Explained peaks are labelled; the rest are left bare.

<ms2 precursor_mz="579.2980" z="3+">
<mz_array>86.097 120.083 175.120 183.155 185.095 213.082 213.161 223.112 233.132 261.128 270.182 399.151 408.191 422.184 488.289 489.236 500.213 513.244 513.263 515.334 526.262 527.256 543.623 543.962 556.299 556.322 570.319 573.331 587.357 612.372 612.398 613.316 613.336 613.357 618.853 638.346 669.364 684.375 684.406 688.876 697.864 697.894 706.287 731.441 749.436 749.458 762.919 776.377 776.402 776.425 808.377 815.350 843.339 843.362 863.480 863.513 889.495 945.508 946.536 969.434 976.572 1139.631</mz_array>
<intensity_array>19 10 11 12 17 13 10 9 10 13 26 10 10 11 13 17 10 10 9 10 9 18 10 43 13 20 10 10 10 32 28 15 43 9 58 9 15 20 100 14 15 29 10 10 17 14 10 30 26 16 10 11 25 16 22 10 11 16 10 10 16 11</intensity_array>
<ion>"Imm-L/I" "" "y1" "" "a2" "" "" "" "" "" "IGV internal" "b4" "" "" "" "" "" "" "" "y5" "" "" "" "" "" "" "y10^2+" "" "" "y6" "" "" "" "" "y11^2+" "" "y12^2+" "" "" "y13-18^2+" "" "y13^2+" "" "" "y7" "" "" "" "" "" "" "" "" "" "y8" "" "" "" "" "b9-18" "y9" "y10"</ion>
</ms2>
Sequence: DPEGTPYINHPIGVAR
Chance of being right: 99%
Modifications: none | Calculated monoisotopic mass: 1734.8689 Da | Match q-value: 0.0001 | Source protein: Guanosine-3',5'-bis(diphosphate) 3'-pyrophosphohydrolase MESH1 (HDDC3, Q8N4P3) | Protein's organism: Homo sapiens | Stretches of unproven order: D1-E3, I12-A15

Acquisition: The sample under study is from Homo sapiens. The peptides come from proteins digested with trypsin. Spectra were acquired on TripleTOF 5600.